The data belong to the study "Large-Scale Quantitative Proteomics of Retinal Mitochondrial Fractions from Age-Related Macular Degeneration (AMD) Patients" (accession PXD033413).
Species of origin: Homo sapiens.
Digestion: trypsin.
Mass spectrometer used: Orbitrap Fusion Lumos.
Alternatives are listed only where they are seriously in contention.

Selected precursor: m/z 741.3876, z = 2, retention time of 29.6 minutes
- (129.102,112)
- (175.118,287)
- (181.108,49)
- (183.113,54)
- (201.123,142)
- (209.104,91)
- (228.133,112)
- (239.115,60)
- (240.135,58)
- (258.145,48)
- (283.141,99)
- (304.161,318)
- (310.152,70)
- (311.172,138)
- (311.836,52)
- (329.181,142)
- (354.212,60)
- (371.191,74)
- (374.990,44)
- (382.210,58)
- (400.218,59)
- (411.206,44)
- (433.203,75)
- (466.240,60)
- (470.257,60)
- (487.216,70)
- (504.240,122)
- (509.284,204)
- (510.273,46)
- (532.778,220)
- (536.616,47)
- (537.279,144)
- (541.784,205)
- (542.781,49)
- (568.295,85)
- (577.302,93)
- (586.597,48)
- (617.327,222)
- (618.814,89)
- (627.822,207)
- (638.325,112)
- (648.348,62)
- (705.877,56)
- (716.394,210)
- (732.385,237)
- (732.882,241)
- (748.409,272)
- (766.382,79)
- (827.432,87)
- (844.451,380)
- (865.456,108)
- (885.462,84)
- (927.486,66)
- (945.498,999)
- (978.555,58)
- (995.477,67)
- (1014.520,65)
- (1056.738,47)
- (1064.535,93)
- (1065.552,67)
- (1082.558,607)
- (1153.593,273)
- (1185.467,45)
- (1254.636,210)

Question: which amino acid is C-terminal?
R (arginine).

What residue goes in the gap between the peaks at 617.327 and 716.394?
The step is 99.067; valine (V) has residue mass 99.068 and matches it.

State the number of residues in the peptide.
It has 14 residues.

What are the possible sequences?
{"AGVTAHTQVLAEER": "99%"}

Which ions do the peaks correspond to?
y1 (175.12), internal-AH-CO (181.11), internal-VT-H2O (183.11), internal-VT (201.12), internal-AH (209.10), b3 (228.13), internal-HT (239.12), internal-GVT-H2O (240.14), internal-GVT (258.15), y2 (304.16), internal-TAH (310.15), b4-H2O (311.17), b4 (329.18), b5-H2O (382.21), b5 (400.22), y3 (433.20), internal-HTQV (466.24), y4-NH3 (487.22), y4 (504.24), a6 (509.28), y9-H2O 2+ (532.78), b6 (537.28), y9 2+ (541.78), y10-H2O 2+ (568.30), y10 2+ (577.30), y5 (617.33), y11-H2O 2+ (618.81), y11 2+ (627.82), b7 (638.33), y13 2+ (705.88), y6 (716.39), parent-H2O 2+ (732.39), parent-NH3 2+ (732.88), b8 (766.38), y7-NH3 (827.43), y7 (844.45), b9 (865.46), y8-H2O (927.49), y8 (945.50), y9-H2O (1064.54), y9 (1082.56), y10 (1153.59), y11 (1254.64)